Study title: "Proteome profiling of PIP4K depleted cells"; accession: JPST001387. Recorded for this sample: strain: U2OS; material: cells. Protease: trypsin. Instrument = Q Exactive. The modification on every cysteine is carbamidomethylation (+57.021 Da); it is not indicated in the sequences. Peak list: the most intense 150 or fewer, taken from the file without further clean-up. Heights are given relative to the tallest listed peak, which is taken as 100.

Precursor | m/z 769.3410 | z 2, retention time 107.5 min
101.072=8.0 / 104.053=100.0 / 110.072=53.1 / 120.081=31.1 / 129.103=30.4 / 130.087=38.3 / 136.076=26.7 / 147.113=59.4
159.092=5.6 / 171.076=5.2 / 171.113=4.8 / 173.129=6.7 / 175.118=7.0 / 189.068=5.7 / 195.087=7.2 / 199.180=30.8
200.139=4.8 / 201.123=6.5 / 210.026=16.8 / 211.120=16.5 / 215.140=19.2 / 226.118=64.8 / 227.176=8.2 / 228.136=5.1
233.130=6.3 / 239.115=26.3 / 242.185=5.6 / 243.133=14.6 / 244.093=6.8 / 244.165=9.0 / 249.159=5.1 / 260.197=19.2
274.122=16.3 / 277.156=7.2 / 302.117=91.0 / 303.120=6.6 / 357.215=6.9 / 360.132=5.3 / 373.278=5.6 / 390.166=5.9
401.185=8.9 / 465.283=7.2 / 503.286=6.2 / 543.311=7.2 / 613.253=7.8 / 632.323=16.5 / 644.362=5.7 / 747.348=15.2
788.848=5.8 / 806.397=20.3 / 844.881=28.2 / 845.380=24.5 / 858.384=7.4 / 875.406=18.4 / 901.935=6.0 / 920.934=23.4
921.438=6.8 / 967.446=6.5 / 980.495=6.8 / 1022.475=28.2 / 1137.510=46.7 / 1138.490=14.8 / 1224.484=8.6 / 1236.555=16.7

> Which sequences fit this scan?
1. [Acetyl]-AGMVDFQDEEQVK | 90%

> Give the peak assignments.
101.072 Q immonium
104.053 M immonium
120.081 F immonium
129.103 y1-H2O
130.087 y1-NH3
147.113 y1
171.076 b2
189.068 internal GM
200.139 internal QV-CO
228.136 internal QV
244.093 internal QD
274.122 a3
302.117 b3
303.120 b3 13C
357.215 y3-NH3
401.185 b4
503.286 y4
632.323 y5
747.348 y6
858.384 y7-NH3
875.406 y7
1022.475 y8
1137.510 y9
1236.555 y10

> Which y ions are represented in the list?
y1, y4, y5, y6, y7, y8, y9 and y10.

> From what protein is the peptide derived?
Cytochrome c oxidase assembly factor 7 (COA7, Q96BR5), residues 2 to 14.

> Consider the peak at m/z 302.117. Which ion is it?
m/z: 302.117 | Ion: b3 | Description: the first 3 residues (AGM), charge 1+